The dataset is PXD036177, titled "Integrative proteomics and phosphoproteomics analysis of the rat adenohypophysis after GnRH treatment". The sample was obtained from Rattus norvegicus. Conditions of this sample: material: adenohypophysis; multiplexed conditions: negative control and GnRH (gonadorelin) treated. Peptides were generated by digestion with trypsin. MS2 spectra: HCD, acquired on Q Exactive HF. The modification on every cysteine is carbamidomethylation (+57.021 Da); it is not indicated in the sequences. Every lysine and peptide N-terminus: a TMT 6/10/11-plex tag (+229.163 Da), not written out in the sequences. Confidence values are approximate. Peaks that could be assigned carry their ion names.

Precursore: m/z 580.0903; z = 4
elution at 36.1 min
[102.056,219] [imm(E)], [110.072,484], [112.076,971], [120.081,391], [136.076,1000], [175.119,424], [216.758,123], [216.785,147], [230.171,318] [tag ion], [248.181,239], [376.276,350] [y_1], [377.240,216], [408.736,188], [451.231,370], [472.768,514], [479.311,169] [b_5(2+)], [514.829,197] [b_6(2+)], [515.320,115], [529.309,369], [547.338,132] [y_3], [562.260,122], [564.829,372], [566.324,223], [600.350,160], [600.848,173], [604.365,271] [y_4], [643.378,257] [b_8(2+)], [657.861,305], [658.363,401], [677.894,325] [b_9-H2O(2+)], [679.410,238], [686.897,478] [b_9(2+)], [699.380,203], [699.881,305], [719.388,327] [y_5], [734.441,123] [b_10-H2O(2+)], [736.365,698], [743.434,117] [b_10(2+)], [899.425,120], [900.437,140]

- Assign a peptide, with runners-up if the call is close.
  GKDVVAQESLLDGGNK
Posterior probability: 99%

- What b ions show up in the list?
  b5, b6, b8, b9 and b10.

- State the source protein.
  Agrin (Q9JK93), residues 54 to 69 (shared; other genes: 1).

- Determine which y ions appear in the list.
  y1, y3, y4 and y5.